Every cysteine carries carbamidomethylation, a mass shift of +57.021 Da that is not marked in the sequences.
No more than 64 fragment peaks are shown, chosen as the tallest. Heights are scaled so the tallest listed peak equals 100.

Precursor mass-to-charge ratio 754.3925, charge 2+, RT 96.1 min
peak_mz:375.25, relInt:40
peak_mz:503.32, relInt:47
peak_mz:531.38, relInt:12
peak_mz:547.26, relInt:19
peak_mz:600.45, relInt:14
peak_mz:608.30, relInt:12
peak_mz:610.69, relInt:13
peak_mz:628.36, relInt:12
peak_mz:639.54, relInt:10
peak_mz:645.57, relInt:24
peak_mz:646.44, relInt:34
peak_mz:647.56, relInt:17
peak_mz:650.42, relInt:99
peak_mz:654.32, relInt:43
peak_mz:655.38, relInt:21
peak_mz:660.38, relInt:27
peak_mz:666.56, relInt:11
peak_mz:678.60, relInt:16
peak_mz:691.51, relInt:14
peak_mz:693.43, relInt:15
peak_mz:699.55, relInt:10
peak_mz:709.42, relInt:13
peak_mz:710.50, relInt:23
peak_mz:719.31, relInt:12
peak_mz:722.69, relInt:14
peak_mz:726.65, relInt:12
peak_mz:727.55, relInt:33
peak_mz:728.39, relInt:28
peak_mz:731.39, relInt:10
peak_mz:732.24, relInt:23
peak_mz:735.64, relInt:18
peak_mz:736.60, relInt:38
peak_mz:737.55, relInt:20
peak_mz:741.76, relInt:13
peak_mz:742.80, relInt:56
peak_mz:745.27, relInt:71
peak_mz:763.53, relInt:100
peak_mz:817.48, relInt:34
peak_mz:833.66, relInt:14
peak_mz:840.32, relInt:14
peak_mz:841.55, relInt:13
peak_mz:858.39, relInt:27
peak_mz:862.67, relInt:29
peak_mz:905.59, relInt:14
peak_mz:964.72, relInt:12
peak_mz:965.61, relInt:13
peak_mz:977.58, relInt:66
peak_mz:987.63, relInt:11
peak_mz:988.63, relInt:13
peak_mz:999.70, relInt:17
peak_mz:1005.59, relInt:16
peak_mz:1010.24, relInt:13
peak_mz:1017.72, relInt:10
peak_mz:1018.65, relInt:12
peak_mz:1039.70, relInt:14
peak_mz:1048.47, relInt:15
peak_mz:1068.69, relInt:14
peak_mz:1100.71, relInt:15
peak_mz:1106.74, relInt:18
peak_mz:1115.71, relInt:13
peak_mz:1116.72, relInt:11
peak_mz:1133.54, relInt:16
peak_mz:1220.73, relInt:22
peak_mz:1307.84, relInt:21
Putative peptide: SLSNEDVLFQSLR - confident, 99%
Mods: none; Chemical formula: C65H106N18O23; Precursor error: +1.7 ppm; Share of listed intensity explained: 45%; Backbone bonds with an ion: 8 of 12; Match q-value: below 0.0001; From protein: Site-specific recombinase (NWMN_0592, A0A0H3K6K3); Location: 93-105; Species: Staphylococcus aureus; Residues whose order the peaks leave open: S1-L2, S3-N4, S11-R13
Fragment ions:
  375.25 y3 +SLR
  503.32 y4 +Q
  650.42 y5 +F
  763.53 y6 +L
  862.67 y7 +V
  977.58 y8 +D
  1106.74 y9 +E
  1307.84 y11 +SN
  654.32 y11²⁺
  531.38 b5
  646.44 b6 +D
  858.39 b8 +VL
  1005.59 b9 +F
  1133.54 b10 +Q
  628.36 b6-H2O
  987.63 b9-H2O
  988.63 b9-NH3
  1115.71 b10-H2O
  1220.73 y10 or b11
  647.56 b6 isotope
  1116.72 b10-H2O isotope

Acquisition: Species: Staphylococcus aureus subsp. aureus str. Newman. Proteins were digested with trypsin. Peptides were fragmented with CID. Fragment tolerance: 0.5 m/z.